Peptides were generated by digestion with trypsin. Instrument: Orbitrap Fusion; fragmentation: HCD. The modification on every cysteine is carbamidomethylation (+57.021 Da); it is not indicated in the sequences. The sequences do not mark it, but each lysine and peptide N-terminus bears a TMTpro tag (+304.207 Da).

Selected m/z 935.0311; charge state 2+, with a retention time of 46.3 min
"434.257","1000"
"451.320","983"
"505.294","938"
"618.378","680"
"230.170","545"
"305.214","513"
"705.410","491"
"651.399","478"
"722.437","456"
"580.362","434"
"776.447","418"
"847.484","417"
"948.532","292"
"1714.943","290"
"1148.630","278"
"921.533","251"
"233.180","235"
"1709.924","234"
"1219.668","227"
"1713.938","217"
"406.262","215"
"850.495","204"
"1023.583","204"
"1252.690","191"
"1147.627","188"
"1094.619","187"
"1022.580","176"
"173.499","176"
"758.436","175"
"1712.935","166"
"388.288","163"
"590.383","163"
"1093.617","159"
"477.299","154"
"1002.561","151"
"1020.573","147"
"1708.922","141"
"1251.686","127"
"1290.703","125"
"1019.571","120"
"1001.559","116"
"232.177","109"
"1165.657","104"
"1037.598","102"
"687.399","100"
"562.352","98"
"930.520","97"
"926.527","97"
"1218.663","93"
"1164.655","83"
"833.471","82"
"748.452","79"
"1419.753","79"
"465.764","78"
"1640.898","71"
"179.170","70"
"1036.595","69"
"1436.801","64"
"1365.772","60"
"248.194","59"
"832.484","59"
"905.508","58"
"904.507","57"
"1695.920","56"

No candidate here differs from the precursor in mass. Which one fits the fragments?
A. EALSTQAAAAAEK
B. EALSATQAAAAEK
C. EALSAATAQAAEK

Selected: C, EALSAATAQAAEK.

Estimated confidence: confident
Annotation: {"tag ion": 305.214, "a1": 406.262, "b1": 434.257, "y1": 451.320, "a2": 477.299, "b2": 505.294, "y2-H2O": 562.352, "y2": 580.362, "a3": 590.383, "b3": 618.378, "y3": 651.399, "b4-H2O": 687.399, "b4": 705.410, "y4": 722.437, "a5": 748.452, "b5-H2O": 758.436, "b5": 776.447, "y5-H2O": 832.484, "y5-NH3": 833.471, "b6": 847.484, "y5": 850.495, "y6-NH3": 904.507, "y6-NH3 13C": 905.508, "y6": 921.533, "precursor-NH3²⁺": 926.527, "b7-H2O": 930.520, "b7": 948.532, "b8-H2O": 1001.559, "b8": 1019.571, "b8 13C": 1020.573, "y7": 1022.580, "y7 13C": 1023.583, "y8": 1093.617, "y8 13C": 1094.619, "b9": 1147.627, "y9": 1164.655, "y9 13C": 1165.657, "b10": 1218.663, "y10": 1251.686, "y10 13C": 1252.690}